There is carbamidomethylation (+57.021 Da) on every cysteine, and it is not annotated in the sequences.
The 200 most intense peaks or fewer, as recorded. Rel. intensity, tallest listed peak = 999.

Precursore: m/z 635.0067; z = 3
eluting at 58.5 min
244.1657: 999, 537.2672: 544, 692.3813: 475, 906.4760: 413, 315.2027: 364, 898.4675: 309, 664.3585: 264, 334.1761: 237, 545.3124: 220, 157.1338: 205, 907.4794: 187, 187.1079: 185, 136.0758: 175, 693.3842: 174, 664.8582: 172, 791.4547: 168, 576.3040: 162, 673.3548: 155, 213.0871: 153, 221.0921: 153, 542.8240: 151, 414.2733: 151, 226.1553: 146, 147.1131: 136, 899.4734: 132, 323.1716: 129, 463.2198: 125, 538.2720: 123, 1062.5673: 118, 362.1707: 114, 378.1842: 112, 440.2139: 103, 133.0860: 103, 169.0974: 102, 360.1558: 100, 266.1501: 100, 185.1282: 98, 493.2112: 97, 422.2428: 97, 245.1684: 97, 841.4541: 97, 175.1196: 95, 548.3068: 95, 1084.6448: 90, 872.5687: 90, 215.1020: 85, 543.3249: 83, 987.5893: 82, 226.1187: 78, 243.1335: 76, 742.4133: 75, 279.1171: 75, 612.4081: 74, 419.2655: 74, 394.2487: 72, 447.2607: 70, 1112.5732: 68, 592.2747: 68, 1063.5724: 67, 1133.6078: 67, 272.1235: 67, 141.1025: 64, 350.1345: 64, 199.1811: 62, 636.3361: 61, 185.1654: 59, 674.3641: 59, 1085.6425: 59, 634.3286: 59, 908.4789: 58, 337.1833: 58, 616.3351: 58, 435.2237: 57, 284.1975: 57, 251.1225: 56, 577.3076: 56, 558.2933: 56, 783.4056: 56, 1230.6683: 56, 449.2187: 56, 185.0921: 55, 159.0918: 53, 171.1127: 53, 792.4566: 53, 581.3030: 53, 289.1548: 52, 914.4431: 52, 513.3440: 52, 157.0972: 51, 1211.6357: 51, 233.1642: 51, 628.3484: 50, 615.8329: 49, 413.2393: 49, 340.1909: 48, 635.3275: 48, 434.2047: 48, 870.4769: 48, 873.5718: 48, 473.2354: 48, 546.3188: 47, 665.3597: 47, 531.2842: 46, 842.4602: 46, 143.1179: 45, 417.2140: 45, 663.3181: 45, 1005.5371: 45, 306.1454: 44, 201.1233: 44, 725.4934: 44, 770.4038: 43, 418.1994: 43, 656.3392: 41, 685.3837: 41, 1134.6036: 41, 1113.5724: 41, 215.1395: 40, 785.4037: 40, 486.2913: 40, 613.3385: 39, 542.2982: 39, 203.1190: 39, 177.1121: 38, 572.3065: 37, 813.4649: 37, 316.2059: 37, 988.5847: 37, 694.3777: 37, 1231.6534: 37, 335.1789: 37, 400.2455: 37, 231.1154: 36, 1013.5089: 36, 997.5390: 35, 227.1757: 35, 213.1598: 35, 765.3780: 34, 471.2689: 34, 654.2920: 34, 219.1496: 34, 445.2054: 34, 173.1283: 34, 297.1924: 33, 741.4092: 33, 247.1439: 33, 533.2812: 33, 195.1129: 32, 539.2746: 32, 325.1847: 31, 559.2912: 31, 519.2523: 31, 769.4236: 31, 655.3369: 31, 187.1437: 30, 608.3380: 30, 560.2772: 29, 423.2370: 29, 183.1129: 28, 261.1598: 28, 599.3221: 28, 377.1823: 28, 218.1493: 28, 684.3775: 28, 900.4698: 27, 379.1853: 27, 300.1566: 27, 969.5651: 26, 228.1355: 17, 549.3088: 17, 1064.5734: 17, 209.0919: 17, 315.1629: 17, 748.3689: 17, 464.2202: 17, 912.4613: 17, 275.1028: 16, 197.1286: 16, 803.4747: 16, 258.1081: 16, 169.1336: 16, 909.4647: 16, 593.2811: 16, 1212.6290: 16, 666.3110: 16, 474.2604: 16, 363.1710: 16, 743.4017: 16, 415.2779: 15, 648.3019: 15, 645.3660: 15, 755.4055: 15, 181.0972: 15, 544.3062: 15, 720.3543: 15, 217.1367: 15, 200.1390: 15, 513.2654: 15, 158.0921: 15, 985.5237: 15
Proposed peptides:
1. YGLIEPPAGVDVFMVAPK: confident, 99%
Theoretical neutral mass: 1901.9961 Da | Mass error: +1.1 ppm | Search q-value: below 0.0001 | Protein's organism: Frankia alni | Measured neutral mass: 1901.998 Da | Residues whose order the peaks leave open: none
Peak labels:
m/z 136.08: Y immonium
m/z 141.10: int PA-CO
m/z 143.12: int GL-CO
m/z 147.11: y1
m/z 157.10: int GV
m/z 169.10: int PA
m/z 171.11: int GL
m/z 187.11: int VD-CO
m/z 195.11: int PP
m/z 199.18: int LI-CO
m/z 215.10: int VD
m/z 215.14: int IE-CO
m/z 219.15: int VF-CO
m/z 221.09: b2
m/z 226.12: int PAG
m/z 226.16: y2-H2O
m/z 227.18: int LI
m/z 228.14: int AGV
m/z 231.12: int MV
m/z 243.13: int IE
m/z 244.17: y2
m/z 245.17: y2 iso1
m/z 247.14: int VF
m/z 251.12: int FM-CO
m/z 266.15: int PPA
m/z 272.12: int GVD
m/z 279.12: int FM
m/z 284.20: int GLI
m/z 297.19: y3-H2O
m/z 315.20: y3
m/z 316.21: y3 iso1
m/z 323.17: int PPAG
m/z 334.18: b3
m/z 335.18: b3 iso1
m/z 362.17: int DVF
m/z 363.17: int DVF iso1
m/z 378.18: int VFM
m/z 379.19: int VFM iso1
m/z 413.24: int GLIE
m/z 414.27: y4
m/z 415.28: y4 iso1
m/z 419.27: a4
m/z 422.24: int PPAGV
m/z 440.21: int PAGVD
m/z 447.26: b4
m/z 493.21: int DVFM
m/z 537.27: int PPAGVD
m/z 538.27: int PPAGVD iso1
m/z 539.27: int PPAGVD iso2
m/z 545.31: y5
m/z 546.32: y5 iso1
m/z 548.31: a5
m/z 549.31: a5 iso1
m/z 558.29: b5-H2O
m/z 559.29: b5-H2O iso1
m/z 576.30: b5
m/z 577.31: b5 iso1
m/z 615.83: y12++
m/z 616.34: y12++ iso1
m/z 645.37: a6
m/z 664.36: y13++
m/z 664.86: y13++ iso1
m/z 665.36: y13++ iso2
m/z 673.35: b6
m/z 674.36: b6 iso1
m/z 692.38: y6
m/z 693.38: y6 iso1
m/z 742.41: a7
m/z 770.40: b7
m/z 791.45: y7
m/z 792.46: y7 iso1
m/z 841.45: b8
m/z 842.46: b8 iso1
m/z 870.48: y17++
m/z 898.47: b9
m/z 899.47: b9 iso1
m/z 900.47: b9 iso2
m/z 906.48: y8
m/z 907.48: y8 iso1
m/z 908.48: y8 iso2
m/z 997.54: b10
m/z 1005.54: y9
m/z 1062.57: y10
m/z 1063.57: y10 iso1
m/z 1064.57: y10 iso2
m/z 1112.57: b11
m/z 1113.57: b11 iso1
m/z 1133.61: y11
m/z 1134.60: y11 iso1
m/z 1211.64: b12
m/z 1212.63: b12 iso1
m/z 1230.67: y12
Likely also present: ALPDFLVLGVPK, charge 2, m/z 634.88; its peaks: b2 185.13, y5 513.34, y6 612.41, y7 725.49, y9 987.59, y10 1084.64

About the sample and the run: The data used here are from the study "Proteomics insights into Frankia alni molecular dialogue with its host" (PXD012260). The sample is from Frankia alni ACN14a. Sample details: strain: ACN14a. Enzyme used for proteolysis: trypsin. Acquisition instrument: Q Exactive.